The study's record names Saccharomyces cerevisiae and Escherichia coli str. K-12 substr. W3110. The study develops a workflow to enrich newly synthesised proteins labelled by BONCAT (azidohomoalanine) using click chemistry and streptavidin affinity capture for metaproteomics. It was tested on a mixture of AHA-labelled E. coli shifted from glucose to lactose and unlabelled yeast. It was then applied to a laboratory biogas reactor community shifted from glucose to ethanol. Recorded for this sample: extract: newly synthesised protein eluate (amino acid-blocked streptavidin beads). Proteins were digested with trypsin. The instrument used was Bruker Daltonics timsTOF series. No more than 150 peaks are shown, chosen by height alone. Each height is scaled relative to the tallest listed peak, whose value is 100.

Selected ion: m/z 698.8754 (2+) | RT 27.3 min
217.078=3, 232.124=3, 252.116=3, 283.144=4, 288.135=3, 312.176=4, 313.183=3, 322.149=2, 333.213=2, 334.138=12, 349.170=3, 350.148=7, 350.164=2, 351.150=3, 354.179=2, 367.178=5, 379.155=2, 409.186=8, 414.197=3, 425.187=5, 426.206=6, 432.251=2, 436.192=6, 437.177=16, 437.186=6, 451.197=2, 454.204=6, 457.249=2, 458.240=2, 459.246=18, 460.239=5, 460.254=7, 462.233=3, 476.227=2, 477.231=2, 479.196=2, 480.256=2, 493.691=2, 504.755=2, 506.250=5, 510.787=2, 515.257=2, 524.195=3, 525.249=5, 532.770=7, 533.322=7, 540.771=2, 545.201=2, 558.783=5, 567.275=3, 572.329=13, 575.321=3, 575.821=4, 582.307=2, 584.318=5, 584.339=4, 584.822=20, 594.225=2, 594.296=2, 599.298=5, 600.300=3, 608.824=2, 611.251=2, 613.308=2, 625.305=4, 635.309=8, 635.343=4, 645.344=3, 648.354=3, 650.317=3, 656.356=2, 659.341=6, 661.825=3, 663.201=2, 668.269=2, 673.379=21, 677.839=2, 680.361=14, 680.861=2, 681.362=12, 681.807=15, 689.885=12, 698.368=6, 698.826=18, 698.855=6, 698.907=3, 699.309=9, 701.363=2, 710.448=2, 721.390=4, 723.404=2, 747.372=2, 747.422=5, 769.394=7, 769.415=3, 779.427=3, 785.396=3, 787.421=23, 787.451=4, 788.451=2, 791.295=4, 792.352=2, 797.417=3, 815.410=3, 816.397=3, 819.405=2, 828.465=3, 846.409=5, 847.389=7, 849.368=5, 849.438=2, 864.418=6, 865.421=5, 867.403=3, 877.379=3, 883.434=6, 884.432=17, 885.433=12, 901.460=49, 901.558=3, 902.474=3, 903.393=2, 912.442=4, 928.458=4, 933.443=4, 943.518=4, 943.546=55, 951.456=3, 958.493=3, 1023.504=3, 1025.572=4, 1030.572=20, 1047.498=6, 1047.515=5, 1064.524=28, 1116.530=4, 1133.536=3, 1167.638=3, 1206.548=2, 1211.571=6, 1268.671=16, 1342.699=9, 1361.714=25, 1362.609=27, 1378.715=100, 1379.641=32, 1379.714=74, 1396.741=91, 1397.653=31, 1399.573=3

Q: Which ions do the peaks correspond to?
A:
  333.213 y(3)+
  533.322 y(5)+
  648.354 y(6)+
  747.422 y(7)+
  943.546 y(9)+
  1030.572 y(10)+
  1167.638 y(11)+
  584.318 y(11)++
  1268.671 y(12)+
  367.178 b(3)+
  454.204 b(4)+
  650.317 b(6)+
  864.418 b(8)+
  951.456 b(9)+
  476.227 b(9)++
  1064.524 b(10)+
  532.770 b(10)++
  828.465 y(8)-H2O+
  575.321 y(11)-H2O++
  350.148 b(3)-NH3+
  436.192 b(4)-H2O+
  437.177 b(4)-NH3+
  846.409 b(8)-H2O+
  847.389 b(8)-NH3+
  933.443 b(9)-H2O+
  1047.515 b(10)-NH3+
  1133.536 b(11)-H2O+
  567.275 b(11)-H2O++
  426.206 a(4)+
  1396.741 precursor+
  322.149 internal-HSP
  351.150 b(3)-NH3+ 13C
  575.821 y(11)-H2O++ 13C
  865.421 b(8)+ 13C

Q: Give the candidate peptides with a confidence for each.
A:
- QTHSPVVDSISVK (0.99)